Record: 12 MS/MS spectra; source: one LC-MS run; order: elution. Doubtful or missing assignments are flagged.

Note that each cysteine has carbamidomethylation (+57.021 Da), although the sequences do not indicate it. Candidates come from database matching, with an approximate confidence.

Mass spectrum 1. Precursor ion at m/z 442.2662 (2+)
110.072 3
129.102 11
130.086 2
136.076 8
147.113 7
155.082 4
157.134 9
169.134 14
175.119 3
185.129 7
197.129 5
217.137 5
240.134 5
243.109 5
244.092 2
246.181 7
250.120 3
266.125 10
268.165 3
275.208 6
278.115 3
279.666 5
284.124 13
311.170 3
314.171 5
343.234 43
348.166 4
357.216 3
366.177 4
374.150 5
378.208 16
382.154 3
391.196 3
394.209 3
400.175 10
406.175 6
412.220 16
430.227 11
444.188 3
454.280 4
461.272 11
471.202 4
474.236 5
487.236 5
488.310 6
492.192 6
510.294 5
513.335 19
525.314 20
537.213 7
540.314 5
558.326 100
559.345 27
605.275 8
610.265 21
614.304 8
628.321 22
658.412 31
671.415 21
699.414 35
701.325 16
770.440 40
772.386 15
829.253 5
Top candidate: LAADGLPVK
Confidence: fairly confident, 90%
Explained peaks: y1 +K (147.11), y2 +V (246.18), y3 +P (343.23), y5 +GL (513.34), y8 +AAD (770.44), b2 +LA (185.13), y1-18 (129.10), y1-17 (130.09), a2 (157.13), internal-ADG (244.09), internal-GLP (268.17)

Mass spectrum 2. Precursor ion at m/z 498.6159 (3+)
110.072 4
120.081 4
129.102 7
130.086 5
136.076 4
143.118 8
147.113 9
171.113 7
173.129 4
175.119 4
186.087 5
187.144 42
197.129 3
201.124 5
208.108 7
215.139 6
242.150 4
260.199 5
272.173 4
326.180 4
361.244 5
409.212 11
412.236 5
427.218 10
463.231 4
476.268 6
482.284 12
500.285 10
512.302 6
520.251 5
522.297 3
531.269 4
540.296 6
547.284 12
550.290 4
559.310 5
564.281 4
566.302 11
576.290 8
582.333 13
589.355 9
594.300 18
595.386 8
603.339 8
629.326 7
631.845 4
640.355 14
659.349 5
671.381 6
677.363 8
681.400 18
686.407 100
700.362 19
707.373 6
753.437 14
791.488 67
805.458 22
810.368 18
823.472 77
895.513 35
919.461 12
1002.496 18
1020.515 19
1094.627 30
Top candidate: unassigned

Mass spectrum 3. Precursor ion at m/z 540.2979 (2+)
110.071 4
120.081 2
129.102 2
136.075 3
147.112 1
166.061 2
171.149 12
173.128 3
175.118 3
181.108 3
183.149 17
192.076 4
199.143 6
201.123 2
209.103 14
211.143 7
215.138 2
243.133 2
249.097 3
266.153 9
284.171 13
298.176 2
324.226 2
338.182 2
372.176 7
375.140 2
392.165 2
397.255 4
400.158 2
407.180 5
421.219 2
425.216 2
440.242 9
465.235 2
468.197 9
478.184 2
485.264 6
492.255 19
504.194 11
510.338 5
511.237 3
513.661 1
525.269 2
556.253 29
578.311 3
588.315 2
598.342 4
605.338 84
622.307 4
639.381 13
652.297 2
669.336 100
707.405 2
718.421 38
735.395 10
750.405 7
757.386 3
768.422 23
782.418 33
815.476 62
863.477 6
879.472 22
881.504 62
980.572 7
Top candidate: unassigned

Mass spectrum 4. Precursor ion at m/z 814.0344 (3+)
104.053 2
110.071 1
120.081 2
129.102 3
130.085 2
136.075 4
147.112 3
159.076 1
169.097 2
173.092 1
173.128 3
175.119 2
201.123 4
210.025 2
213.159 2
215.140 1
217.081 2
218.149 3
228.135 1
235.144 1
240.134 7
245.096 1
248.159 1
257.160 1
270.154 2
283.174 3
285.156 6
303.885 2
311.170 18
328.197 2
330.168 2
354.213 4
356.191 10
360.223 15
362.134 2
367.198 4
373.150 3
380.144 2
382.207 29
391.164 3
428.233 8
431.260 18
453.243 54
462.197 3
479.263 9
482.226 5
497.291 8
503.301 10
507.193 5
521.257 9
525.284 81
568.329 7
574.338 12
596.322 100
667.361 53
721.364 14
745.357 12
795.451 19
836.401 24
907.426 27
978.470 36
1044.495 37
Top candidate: VTPGTCWDASSSAAAAADTVSSEAK
Confidence: fairly confident, 90%
Explained peaks: y1 +K (147.11), y2 +A (218.15), y5 +SSE (521.26), y7 +TV (721.36), y8 +D (836.40), y9 +A (907.43), y10 +A (978.47), b2 +VT (201.12), y1-18 (129.10), y1-17 (130.09), y3-17 (330.17), a2 (173.13)

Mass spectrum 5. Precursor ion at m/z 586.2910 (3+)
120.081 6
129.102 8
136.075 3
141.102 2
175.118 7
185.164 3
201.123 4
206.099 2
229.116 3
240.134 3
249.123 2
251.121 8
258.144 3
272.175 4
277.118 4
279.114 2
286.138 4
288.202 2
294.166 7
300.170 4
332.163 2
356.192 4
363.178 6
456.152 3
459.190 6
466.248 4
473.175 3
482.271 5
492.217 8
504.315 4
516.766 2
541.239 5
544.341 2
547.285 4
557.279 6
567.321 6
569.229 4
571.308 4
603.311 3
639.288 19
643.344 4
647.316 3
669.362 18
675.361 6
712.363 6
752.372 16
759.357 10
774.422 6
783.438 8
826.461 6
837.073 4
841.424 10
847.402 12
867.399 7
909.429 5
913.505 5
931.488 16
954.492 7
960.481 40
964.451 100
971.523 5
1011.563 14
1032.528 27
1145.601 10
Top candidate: none found

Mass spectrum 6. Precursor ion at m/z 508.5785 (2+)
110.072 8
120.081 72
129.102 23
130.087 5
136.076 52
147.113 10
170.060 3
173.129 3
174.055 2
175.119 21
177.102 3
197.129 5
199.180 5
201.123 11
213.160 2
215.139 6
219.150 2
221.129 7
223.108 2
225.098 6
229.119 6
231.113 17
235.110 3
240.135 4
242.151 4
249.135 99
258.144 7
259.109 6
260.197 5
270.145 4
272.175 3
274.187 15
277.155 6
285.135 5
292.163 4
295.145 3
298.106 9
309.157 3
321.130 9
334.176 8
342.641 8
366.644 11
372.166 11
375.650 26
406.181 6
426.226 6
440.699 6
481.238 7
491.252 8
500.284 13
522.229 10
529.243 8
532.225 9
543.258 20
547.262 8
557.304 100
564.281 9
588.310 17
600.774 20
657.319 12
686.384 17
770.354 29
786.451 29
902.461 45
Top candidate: no confident match

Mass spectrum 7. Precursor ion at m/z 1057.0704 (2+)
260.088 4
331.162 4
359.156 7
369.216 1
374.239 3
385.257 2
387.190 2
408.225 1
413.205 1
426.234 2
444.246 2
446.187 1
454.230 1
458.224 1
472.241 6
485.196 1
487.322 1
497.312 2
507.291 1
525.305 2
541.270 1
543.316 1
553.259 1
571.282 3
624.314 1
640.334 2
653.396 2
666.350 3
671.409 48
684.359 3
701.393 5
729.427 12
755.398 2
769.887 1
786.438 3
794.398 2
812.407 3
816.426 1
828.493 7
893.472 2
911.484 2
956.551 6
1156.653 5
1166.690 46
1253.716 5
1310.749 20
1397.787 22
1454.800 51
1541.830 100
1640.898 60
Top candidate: none found

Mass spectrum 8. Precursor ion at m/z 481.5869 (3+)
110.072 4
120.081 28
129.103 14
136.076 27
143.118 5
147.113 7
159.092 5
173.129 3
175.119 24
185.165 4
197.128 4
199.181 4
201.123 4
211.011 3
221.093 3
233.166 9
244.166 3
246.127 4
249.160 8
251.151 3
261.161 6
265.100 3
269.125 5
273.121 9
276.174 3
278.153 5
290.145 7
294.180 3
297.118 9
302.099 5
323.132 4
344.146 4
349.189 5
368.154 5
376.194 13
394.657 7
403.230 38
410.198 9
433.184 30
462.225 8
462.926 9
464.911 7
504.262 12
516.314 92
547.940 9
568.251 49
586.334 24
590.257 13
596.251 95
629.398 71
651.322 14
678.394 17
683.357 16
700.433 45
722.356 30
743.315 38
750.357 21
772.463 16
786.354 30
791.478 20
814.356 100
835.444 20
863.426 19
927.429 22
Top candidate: no confident match

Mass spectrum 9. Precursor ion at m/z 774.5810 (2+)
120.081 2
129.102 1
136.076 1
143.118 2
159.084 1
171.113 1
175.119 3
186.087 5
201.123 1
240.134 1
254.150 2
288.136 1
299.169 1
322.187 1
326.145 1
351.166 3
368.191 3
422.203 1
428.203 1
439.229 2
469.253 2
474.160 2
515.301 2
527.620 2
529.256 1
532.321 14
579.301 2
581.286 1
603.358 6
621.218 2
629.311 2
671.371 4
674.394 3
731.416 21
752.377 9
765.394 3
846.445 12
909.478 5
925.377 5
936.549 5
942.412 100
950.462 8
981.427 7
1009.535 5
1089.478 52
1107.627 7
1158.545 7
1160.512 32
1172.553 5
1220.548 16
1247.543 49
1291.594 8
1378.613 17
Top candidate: unknown

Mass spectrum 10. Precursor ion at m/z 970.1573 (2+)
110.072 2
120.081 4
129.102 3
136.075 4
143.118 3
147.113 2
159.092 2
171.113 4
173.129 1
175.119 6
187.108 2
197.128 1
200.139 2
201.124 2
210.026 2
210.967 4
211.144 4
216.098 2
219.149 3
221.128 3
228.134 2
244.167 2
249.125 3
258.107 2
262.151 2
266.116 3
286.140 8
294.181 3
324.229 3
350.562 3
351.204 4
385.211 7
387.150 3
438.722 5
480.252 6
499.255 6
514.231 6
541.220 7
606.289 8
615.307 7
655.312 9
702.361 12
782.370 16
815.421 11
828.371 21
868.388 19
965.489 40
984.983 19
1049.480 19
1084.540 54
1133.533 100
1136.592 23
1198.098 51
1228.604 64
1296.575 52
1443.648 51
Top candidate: no confident match

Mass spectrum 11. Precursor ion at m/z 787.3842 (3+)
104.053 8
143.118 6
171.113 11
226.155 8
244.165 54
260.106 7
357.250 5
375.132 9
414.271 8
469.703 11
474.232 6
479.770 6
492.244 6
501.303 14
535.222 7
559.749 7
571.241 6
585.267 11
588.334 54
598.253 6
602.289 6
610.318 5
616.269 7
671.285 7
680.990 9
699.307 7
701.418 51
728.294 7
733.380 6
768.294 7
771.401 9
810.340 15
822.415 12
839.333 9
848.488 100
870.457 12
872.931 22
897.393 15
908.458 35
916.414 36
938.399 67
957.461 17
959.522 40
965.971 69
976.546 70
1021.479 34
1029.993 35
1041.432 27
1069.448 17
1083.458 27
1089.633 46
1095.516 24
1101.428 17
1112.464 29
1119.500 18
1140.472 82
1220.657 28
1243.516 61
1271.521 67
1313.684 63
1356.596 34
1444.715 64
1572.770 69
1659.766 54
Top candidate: not identified

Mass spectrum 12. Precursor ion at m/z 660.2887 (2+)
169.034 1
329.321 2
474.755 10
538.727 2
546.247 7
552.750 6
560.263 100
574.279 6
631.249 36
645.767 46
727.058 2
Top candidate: unassigned

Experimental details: In terms of species, the sample is from Polytomella sp. SAG 198.80. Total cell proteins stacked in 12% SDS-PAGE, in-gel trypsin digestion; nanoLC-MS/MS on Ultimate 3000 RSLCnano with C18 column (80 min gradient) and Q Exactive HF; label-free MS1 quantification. Conditions of this sample: strain: SAG 198.80; material: cells; medium: HBP medium with butyrate (1 gC/L); time: exponential growth phase. Proteins were proteolysed with trypsin. Recorded on Q Exactive HF.